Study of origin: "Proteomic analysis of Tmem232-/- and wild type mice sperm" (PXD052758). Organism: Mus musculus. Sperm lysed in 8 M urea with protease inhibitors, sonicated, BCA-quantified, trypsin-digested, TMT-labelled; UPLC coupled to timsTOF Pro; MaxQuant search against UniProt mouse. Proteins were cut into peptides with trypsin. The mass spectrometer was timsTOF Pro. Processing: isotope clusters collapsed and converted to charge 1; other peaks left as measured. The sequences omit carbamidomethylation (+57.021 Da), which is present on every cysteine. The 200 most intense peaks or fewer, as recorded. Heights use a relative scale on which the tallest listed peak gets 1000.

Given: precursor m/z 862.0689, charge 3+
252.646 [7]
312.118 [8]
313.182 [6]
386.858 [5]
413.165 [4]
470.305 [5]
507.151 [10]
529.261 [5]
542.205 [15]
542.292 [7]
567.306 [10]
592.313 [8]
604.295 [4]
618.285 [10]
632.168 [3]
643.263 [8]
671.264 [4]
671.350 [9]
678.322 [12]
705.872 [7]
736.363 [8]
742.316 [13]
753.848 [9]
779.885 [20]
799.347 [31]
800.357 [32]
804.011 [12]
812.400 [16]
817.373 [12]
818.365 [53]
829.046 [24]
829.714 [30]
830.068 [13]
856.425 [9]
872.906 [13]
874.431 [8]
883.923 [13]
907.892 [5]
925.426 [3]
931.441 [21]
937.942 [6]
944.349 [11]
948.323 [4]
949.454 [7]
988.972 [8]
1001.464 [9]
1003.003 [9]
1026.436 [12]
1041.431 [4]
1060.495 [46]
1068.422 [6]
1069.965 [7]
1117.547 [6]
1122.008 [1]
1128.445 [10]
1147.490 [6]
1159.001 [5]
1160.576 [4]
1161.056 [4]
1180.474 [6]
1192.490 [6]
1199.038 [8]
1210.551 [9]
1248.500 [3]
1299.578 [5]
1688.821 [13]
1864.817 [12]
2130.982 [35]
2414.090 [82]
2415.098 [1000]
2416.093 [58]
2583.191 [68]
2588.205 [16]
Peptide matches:
1. VAPGEEEQGESPSKVELGEAEEQR (90%)
Mods: none | Chemical formula: C106H170N30O45 | Explained intensity: 20% | Cleavages seen: 11 of 23 | Measured neutral mass: 2583.185 Da
Peak annotations: 818.365 y(7), 931.441 y(8) +L, 1060.495 y(9) +E, 736.363 y(13)(2+), 779.885 y(14)(2+) +S, 872.906 y(16)(2+) +GE, 1001.464 y(18)(2+) +EQ, 2130.982 y(19) +E, 1159.001 y(21)(2+) +GE, 2414.090 y(22) +P, 829.046 y(23)(3+) +A, 1026.436 b(10), 883.923 b(17)(2+), 800.357 y(7)-18, 1122.008 y(20)-17(2+), 1199.038 y(22)-17(2+), 1192.490 b(12)-18, 753.848 b(15)-18(2+)